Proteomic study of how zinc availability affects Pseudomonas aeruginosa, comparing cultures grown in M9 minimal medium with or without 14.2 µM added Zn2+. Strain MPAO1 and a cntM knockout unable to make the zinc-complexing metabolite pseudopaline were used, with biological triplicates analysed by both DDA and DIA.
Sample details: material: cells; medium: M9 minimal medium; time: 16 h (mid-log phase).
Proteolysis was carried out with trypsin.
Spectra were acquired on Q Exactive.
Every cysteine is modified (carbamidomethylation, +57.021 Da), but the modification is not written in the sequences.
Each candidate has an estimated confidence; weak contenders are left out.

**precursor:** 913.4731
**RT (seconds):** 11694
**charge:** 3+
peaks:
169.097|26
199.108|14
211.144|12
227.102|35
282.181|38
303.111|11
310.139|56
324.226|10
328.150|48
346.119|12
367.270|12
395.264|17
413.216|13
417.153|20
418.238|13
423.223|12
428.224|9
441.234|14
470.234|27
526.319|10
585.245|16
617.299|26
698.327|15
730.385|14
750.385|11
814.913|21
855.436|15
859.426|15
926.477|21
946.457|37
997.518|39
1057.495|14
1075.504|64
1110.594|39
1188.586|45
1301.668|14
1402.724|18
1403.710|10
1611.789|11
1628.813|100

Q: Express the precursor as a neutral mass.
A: Mass (neutral) 2737.397 Da, computed as (m/z − 1.00728) × 3.

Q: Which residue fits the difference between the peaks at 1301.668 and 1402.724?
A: The gap equals 101.056 and corresponds to threonine (T), which has a residue mass of 101.048.

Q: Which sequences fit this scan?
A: APLISVNCAAIPETLIESELFGHEK (very strong, 98%)

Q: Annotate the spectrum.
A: 413.22 = y_3; 470.23 = y_4; 617.30 = y_5; 730.39 = y_6; 859.43 = y_7; 946.46 = y_8; 1075.50 = y_9; 1188.59 = y_10; 1301.67 = y_11; 1402.72 = y_12; 1628.81 = y_14; 814.91 = y_14^2; 169.10 = b_2; 282.18 = b_3; 395.26 = b_4; 855.44 = b_8; 926.48 = b_9; 997.52 = b_10; 1110.59 = b_11; 1057.50 = y_9-18; 1611.79 = y_14-17; 367.27 = a_4; 199.11 = int PE-28; 211.14 = int PL; 227.10 = int PE; 303.11 = int CAA; 310.14 = int PET-18; 324.23 = int PLI; 328.15 = int PET; 346.12 = int NCA; 417.15 = int NCAA; 441.23 = int IPET

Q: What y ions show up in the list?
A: y3, y4, y5, y6, y7, y8, y9, y10, y11, y12 and y14.

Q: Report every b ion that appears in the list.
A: b2, b3, b4, b8, b9, b10 and b11.

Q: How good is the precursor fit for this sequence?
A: Calculated m/z 913.4738 implies an error of -0.8 ppm.

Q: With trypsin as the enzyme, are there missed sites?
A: None.